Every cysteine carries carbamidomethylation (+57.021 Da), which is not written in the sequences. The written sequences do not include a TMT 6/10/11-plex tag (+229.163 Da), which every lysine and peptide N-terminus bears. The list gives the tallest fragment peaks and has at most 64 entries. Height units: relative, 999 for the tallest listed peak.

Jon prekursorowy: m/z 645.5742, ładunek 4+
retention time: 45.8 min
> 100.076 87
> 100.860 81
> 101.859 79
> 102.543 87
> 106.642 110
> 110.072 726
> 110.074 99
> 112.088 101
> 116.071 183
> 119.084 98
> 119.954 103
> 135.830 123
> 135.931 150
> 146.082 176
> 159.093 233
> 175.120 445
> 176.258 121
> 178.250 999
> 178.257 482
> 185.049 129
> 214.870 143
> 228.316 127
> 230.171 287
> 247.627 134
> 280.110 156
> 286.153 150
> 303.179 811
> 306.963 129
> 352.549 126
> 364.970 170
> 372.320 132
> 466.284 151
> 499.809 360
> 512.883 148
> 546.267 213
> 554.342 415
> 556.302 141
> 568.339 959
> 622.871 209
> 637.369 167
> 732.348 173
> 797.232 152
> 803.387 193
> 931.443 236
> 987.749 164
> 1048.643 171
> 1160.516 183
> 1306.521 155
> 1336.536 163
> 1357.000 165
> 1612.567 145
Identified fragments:
* 175.120 = y1
* 303.179 = y2
* 546.267 = y4
* 732.348 = y5
* 803.387 = y6
* 931.443 = y7
* 1160.516 = y9
* 499.809 = b5^2
* 568.339 = b6^2
* 286.153 = y2-NH3
* 110.072 = immonium H
* 112.088 = immonium R-NH3
* 159.093 = immonium W
* 230.171 = cleaved tag
Proposed peptide: NKPAEHHM[Oxidation]NDQAWQDQR (85%); or NKPAEHH[Oxidation]MNDQAWQDQR (10%)
Same sequence; the site is what is uncertain.
Formula: C103[13C]8H169N33[15N]2O34S | Calculated monoisotopic mass: 2578.2501 Da | Mass error: +6.8 ppm | Organism: Desulfitobacterium hafniense | Observed mass: 2578.268 Da | Termini: one end was not made by the enzyme | Order not fixed by the main ion series: N1-E5, H7-M8, N9-D10, Q14-D15

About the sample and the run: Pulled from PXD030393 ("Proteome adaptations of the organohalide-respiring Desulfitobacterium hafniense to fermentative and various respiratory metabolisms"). Species: Desulfitobacterium hafniense DCB-2. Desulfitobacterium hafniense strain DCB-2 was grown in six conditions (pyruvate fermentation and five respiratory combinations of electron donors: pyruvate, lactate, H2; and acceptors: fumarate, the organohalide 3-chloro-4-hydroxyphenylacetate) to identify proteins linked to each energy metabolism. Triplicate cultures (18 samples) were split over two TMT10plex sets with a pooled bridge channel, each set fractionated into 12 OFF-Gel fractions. The sample: strain: DCB-2; material: cells; extract: OFF-Gel peptide fraction; fraction: 07. Protease used: trypsin. The mass spectrometer used was Orbitrap Fusion Lumos, with HCD as the fragmentation method.